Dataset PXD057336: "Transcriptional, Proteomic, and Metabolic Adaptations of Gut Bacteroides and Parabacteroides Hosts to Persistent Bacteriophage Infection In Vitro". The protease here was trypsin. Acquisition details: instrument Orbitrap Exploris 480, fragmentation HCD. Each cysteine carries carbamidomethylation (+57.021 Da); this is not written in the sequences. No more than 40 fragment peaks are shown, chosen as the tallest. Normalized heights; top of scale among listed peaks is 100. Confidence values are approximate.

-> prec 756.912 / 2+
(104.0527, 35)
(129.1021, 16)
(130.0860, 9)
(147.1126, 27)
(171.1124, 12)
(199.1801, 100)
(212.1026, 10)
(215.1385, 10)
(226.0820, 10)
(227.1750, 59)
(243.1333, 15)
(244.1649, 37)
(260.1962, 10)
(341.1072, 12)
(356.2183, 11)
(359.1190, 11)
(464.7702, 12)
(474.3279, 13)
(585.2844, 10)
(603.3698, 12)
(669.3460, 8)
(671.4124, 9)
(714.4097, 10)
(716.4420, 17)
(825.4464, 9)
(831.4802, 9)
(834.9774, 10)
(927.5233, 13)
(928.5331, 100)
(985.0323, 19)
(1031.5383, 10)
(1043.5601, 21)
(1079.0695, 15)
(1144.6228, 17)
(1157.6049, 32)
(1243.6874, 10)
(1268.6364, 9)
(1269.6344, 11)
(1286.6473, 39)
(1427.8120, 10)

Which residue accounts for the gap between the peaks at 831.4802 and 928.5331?
The peaks are 97.0529 apart, matching proline (P) with residue mass 97.0528.

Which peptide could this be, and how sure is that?
* LLENDPDLETLIK 0.99

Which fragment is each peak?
[(147.11, "y1"), (260.20, "y2"), (474.33, "y4"), (603.37, "y5"), (831.48, "y7"), (928.53, "y8"), (464.77, "y8++"), (1043.56, "y9"), (1157.60, "y10"), (1286.65, "y11"), (227.18, "b2"), (356.22, "b3"), (585.28, "b5"), (129.10, "y1-H2O"), (130.09, "y1-NH3"), (1268.64, "y11-H2O"), (199.18, "a2"), (215.14, "internal-TL"), (243.13, "internal-LE"), (341.11, "internal-END-H2O"), (359.12, "internal-END"), (669.35, "internal-PDLETL"), (1269.63, "y11-H2O 13C")]

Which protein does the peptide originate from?
Ferrous iron transport protein B (feoB, A0A6N2XJX7, Bacteroides intestinalis), residues 359 to 371; it is shared, with other genes numbering 1.

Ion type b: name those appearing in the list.
b2, b3 and b5.

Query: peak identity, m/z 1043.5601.
At m/z 1043.5601 the ion is y9, which denotes the last 9 residues (DPDLETLIK), charge 1+.